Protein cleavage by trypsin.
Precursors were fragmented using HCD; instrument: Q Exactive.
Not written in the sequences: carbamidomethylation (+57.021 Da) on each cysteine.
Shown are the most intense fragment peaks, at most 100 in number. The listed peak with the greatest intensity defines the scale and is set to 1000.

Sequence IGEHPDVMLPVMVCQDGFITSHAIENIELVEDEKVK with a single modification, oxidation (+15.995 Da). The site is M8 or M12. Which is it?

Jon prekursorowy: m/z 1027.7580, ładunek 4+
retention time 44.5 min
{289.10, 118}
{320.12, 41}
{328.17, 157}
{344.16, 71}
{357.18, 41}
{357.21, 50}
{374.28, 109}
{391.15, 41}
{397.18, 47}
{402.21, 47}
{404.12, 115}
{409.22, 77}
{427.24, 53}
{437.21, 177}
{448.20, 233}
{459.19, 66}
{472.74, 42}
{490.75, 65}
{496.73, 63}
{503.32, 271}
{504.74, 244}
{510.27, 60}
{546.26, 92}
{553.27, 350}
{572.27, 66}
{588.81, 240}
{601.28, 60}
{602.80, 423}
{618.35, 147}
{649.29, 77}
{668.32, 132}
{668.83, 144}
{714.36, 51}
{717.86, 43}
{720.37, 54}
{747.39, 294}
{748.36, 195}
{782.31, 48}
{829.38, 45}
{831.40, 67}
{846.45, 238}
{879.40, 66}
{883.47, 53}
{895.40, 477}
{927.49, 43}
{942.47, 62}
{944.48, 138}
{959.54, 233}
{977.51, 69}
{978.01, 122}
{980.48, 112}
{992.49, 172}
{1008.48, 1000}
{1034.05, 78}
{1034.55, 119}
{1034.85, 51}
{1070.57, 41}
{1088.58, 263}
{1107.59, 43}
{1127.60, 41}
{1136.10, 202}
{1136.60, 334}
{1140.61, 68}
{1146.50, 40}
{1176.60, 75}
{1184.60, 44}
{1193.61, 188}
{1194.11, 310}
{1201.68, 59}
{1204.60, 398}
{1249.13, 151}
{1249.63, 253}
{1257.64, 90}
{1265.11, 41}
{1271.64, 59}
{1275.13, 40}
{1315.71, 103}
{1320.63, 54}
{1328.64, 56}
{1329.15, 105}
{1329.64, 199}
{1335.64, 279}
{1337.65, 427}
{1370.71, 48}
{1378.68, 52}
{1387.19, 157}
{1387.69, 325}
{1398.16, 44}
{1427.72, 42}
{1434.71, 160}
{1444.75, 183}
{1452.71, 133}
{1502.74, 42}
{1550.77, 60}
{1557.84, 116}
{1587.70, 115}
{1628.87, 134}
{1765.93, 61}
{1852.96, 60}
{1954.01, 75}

Assigned site M8: IGEHPDVM(ox)LPVMVCQDGFITSHAIENIELVEDEKVK. A modification at M8 accounts for b11²⁺ at 602.80, b8 at 895.40 and b9 at 1008.48, whereas one at M12 does not.

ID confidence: high
Fragment annotation:
289.10 CQ internal
320.12 DGF internal
328.17 PVM internal
357.18 IEN internal
357.21 EKV internal
374.28 y3
391.15 MVC internal
397.18 TSHA internal
404.12 CQD internal
409.22 a4
427.24 PVMV internal
437.21 b4
448.20 b8²⁺
459.19 PDVM(ox) internal
503.32 y4
504.74 b9²⁺
553.27 b10²⁺
572.27 PDVM(ox)L internal
602.80 b11²⁺
618.35 y5
649.29 b6
668.32 b12²⁺
668.83 b12²⁺ iso1
714.36 y12-NH3²⁺
717.86 b13²⁺
720.37 a7
747.39 y6
748.36 b7
831.40 b8-CH4SO
846.45 y7
883.47 y15²⁺
895.40 b8
944.48 b9-CH4SO
959.54 y8
977.51 y17²⁺
978.01 y17²⁺ iso1
980.48 a9
1008.48 b9
1034.05 y18²⁺
1034.55 y18²⁺ iso1
1070.57 y9-H2O
1088.58 y9
1107.59 y19²⁺
1136.10 y20²⁺
1136.60 y20²⁺ iso1
1140.61 b11-CH4SO
1176.60 a11
1184.60 y21-H2O²⁺
1193.61 y21²⁺
1194.11 y21²⁺ iso1
1201.68 y10
1204.60 b11
1249.13 y22-NH3²⁺
1249.63 y22-NH3²⁺ iso1
1257.64 y22²⁺
1271.64 b12-CH4SO
1315.71 y11
1328.64 y23-H2O²⁺
1329.15 y23-NH3²⁺
1329.64 y23-NH3²⁺ iso1
1335.64 b12
1337.65 y23²⁺
1370.71 b13-CH4SO
1378.68 y24-NH3²⁺
1387.19 y24²⁺
1387.69 y24²⁺ iso1
1427.72 y12-NH3
1434.71 b13
1444.75 y12
1452.71 y25²⁺
1550.77 y27²⁺
1557.84 y13
1628.87 y14
1765.93 y15
1852.96 y16
1954.01 y17